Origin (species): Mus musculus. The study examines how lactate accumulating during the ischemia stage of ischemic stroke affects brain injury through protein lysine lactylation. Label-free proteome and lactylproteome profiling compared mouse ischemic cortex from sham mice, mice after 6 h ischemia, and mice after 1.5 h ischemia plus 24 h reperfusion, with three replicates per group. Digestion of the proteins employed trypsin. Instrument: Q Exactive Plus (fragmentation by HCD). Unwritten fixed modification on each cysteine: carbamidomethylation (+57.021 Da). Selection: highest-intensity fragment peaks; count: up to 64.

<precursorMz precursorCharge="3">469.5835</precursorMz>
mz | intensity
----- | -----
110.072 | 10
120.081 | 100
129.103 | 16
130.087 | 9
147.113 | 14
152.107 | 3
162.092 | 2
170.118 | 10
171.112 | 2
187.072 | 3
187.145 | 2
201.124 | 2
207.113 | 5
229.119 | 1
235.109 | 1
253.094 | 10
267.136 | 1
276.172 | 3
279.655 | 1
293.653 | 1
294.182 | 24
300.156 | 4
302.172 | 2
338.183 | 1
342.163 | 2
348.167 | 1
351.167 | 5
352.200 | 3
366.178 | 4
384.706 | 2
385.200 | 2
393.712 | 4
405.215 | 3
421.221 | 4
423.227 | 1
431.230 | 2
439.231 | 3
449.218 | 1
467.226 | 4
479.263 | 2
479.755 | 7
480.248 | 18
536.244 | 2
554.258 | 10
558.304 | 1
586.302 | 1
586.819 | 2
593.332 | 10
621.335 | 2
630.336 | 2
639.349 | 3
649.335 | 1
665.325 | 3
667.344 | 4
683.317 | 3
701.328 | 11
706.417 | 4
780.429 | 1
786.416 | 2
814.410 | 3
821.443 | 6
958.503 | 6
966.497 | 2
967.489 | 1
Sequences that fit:
1) FSK[hydroxyisobutyryl]HDIIGEFK [90%]
Intensity explained: 87%
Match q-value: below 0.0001
Source protein: Synaptotagmin-1 (Syt1, P46096)
Protein positions: 234-244
Interpreted peaks:
110.072,H immonium
120.081,F immonium
129.103,y1-H2O
130.087,y1-NH3
147.113,y1
171.112,IG internal
187.072,GE internal
201.124,DI-CO internal
207.113,a2
229.119,DI internal
235.109,b2
253.094,HD internal
276.172,y2-H2O
293.653,b4^2+
294.182,y2
300.156,IGE internal
302.172,SK[hydroxyisobutyryl] internal
342.163,b5-H2O^2+
351.167,b5^2+
352.200,K[hydroxyisobutyryl]H internal
366.178,HDI internal
405.215,y3-H2O
421.221,SK[hydroxyisobutyryl]H-H2O internal
423.227,y3
431.230,b3-H2O
439.231,SK[hydroxyisobutyryl]H internal
467.226,K[hydroxyisobutyryl]HD internal
479.263,HDII internal
479.755,y8^2+
480.248,y4
554.258,SK[hydroxyisobutyryl]HD internal
558.304,a4
586.302,b4
586.819,y9^2+
593.332,y5
621.335,y10-H2O^2+
630.336,y10^2+
683.317,b5-H2O
701.328,b5
706.417,y6
786.416,a6
814.410,b6
821.443,y7
958.503,y8
967.489,b8-NH3